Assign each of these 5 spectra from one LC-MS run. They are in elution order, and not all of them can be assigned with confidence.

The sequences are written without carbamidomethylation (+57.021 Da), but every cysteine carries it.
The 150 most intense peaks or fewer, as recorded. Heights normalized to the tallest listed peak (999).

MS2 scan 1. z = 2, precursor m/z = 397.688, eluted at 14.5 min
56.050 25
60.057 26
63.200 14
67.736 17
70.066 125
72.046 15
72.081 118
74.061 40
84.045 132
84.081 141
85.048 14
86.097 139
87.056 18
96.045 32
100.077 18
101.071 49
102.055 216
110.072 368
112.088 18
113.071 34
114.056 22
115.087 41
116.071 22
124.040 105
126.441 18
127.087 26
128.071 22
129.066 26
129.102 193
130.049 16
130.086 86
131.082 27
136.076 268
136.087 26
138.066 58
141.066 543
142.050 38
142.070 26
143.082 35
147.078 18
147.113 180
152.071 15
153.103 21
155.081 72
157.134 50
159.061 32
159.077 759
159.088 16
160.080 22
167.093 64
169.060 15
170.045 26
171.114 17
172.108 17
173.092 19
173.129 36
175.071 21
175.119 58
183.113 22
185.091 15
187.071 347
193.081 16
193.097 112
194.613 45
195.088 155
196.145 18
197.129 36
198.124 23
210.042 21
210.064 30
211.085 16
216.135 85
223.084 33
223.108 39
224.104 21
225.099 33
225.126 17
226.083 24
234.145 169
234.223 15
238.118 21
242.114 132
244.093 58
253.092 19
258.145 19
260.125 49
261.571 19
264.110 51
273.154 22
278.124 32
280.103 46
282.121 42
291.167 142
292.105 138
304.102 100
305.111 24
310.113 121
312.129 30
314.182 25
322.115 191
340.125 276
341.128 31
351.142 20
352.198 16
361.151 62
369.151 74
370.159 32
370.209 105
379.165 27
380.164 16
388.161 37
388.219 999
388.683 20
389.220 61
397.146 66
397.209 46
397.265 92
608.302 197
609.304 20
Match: GEGYPGSK - 90%
Annotation: 147.113 y1, 234.145 y2, 291.167 y3, 388.219 y4, 194.613 y4 2+, 608.302 y6, 187.071 b2, 244.093 b3, 129.102 y1-H2O, 130.086 y1-NH3, 216.135 y2-H2O, 273.154 y3-H2O, 370.209 y4-H2O, 169.060 b2-H2O, 226.083 b3-H2O, 159.077 a2, 388.683 prec-H2O 2+, 127.087 int. PG-CO, 155.081 int. PG, 224.104 int. PGS-H2O, 242.114 int. PGS, 70.066 imm(P), 84.045 imm(E-H2O), 84.081 imm(K-NH3), 102.055 imm(E), 136.076 imm(Y), 85.048 imm(E-H2O) M+1, 160.080 a2 M+1, 389.220 y4 M+1, 609.304 y6 M+1

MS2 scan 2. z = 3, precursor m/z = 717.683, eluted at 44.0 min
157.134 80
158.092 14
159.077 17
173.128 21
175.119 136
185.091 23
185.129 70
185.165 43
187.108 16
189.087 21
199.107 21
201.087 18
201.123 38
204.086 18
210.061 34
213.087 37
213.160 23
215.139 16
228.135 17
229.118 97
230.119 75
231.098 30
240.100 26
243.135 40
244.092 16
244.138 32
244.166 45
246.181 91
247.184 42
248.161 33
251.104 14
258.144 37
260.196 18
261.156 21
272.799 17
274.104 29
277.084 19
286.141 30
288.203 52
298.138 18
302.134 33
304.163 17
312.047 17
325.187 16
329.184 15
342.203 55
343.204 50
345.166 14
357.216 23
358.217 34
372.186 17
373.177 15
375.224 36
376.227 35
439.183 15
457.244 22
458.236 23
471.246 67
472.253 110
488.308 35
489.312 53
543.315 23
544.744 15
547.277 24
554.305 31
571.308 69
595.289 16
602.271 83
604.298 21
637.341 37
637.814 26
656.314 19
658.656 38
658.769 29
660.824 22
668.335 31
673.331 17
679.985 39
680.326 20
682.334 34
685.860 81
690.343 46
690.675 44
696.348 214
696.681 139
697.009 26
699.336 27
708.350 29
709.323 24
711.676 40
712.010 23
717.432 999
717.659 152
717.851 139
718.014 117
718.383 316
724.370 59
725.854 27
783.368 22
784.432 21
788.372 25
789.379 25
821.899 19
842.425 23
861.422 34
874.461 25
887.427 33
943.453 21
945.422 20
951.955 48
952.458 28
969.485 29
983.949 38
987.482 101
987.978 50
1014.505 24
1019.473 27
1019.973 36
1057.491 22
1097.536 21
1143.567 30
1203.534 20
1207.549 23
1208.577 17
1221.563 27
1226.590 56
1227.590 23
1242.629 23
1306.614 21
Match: LAEELRQEQEHSM[Oxidation]HIER - 90%
Annotation: 175.119 y1, 304.163 y2, 554.305 y4, 788.372 y6, 983.949 y15 2+, 1019.473 y16 2+, 679.985 y16 3+, 185.129 b2, 1226.590 b10, 682.334 b11 2+, 725.854 b12 2+, 158.092 y1-NH3, 637.341 y5-CH4SO, 724.370 y6-CH4SO, 951.955 y15-CH4SO 2+, 987.482 y16-CH4SO 2+, 1208.577 b10-H2O, 673.331 b11-H2O 2+, 157.134 a2, 696.348 prec-CH4SO 3+, 711.676 prec-H2O 3+, 696.681 prec-CH4SO 3+ M+1, 697.009 prec-CH4SO 3+ M+2, 712.010 prec-H2O 3+ M+1, 789.379 y6 M+1, 952.458 y15-CH4SO 2+ M+1, 987.978 y16-CH4SO 2+ M+1, 1019.973 y16 2+ M+1, 1227.590 b10 M+1

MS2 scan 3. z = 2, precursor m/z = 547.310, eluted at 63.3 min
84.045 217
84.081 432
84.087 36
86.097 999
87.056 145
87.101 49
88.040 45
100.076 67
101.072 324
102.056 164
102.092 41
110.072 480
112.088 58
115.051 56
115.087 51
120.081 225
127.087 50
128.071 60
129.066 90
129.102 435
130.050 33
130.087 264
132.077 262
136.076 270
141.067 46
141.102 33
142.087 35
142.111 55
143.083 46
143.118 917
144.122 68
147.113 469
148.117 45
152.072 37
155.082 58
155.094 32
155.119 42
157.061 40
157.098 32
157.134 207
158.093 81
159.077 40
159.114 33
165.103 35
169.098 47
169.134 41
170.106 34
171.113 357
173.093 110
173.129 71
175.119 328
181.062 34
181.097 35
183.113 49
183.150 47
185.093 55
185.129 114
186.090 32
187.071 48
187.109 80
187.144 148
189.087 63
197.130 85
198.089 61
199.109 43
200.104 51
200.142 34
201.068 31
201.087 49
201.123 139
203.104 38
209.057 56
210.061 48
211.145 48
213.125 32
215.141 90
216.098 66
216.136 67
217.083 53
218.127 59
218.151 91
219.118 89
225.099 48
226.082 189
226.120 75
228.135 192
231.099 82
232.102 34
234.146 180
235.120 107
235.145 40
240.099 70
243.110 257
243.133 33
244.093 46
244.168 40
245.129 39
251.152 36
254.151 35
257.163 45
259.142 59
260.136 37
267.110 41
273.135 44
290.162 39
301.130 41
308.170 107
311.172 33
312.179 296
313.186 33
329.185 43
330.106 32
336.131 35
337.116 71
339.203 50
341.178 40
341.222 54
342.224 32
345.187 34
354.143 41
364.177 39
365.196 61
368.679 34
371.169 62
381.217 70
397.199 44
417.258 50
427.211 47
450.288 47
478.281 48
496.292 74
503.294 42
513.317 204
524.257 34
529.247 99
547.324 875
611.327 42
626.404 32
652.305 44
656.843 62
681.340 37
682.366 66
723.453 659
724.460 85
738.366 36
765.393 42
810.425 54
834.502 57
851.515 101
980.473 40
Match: NQQPLPQIR - 55% or another sequence or form - 45%
Annotation: 175.119 y1, 513.317 y4, 257.163 y4 2+, 626.404 y5, 723.453 y6, 851.515 y7, 243.110 b2, 371.169 b3, 158.093 y1-NH3, 496.292 y4-NH3, 225.099 b2-H2O, 226.082 b2-NH3, 354.143 b3-NH3, 87.056 a1, 339.203 int. QPL, 84.045 imm(Q-NH3), 86.097 imm(L/I), 101.072 imm(Q), 112.088 imm(R-NH3), 87.101 imm(L/I) M+1, 724.460 y6 M+1

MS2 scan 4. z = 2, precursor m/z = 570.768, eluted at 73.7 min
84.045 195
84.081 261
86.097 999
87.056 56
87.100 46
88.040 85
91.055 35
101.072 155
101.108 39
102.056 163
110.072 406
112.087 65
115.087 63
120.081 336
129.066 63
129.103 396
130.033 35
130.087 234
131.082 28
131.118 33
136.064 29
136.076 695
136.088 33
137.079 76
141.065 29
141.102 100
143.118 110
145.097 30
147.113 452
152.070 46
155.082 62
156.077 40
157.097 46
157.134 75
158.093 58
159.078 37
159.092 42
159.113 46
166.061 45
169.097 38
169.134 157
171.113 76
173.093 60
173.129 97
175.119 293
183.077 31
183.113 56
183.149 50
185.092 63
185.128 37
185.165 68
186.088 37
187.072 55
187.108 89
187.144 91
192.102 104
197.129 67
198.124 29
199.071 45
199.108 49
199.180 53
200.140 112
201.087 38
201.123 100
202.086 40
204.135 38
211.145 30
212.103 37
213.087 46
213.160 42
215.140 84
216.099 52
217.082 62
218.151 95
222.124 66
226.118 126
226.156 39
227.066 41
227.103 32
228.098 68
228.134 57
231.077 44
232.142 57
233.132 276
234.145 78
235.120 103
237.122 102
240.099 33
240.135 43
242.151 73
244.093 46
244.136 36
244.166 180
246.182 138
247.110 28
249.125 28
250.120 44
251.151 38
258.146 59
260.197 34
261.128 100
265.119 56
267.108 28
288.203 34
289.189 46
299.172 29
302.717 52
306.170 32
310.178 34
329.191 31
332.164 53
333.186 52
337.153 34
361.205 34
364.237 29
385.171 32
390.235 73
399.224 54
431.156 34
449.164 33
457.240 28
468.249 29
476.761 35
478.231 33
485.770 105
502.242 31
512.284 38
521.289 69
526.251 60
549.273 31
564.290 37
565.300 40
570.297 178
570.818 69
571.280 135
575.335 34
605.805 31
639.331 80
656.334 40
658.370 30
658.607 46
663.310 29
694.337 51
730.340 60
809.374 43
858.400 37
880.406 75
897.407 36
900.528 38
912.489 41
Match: M[Oxidation]LADEGFDVK - 85% or another sequence or form - 15%
Annotation: 147.113 y1, 246.182 y2, 361.205 y3, 565.300 y5, 694.337 y6, 809.374 y7, 880.406 y8, 261.128 b2, 332.164 b3, 129.103 y1-H2O, 130.087 y1-NH3, 197.129 b2-CH4SO, 233.132 a2, 449.164 int. DEGF, 84.045 imm(E-H2O), 84.081 imm(K-NH3), 86.097 imm(L/I), 88.040 imm(D), 101.108 imm(K), 102.056 imm(E), 120.081 imm(F), 87.100 imm(L/I) M+1

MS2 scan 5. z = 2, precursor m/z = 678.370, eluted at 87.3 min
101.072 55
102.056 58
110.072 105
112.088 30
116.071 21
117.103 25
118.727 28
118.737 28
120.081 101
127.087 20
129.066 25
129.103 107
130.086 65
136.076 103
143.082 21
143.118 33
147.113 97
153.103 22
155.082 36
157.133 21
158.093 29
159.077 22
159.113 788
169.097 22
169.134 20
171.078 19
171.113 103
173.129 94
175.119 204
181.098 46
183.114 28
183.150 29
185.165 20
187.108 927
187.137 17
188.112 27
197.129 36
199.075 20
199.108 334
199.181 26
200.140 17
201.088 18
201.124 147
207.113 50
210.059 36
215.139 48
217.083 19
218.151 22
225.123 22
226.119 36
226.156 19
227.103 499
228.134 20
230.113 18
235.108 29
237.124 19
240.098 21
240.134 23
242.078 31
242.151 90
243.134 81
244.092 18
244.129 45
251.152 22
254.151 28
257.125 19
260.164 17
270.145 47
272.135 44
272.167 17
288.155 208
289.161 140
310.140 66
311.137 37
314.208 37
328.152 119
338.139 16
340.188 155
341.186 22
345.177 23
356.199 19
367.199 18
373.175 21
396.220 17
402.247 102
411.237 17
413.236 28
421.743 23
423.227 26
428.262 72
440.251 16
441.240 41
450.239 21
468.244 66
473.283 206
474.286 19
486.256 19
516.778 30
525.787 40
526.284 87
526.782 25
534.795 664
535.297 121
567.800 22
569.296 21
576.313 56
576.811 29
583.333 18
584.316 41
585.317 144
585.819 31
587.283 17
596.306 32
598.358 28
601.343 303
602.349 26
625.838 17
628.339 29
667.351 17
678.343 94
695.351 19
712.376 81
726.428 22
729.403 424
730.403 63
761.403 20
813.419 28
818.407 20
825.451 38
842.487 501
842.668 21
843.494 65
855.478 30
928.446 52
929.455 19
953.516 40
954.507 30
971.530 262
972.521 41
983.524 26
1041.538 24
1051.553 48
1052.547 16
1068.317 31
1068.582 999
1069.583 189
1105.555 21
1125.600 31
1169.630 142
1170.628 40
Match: unidentified

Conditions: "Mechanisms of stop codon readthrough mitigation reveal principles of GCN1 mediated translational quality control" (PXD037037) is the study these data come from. The study covers Caenorhabditis elegans and Homo sapiens. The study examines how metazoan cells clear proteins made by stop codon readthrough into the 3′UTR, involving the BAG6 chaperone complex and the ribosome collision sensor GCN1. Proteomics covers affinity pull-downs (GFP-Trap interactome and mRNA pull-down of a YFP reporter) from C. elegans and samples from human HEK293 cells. The enzyme used for digestion was trypsin. Fragment spectra were generated by HCD and measured on Q Exactive HF.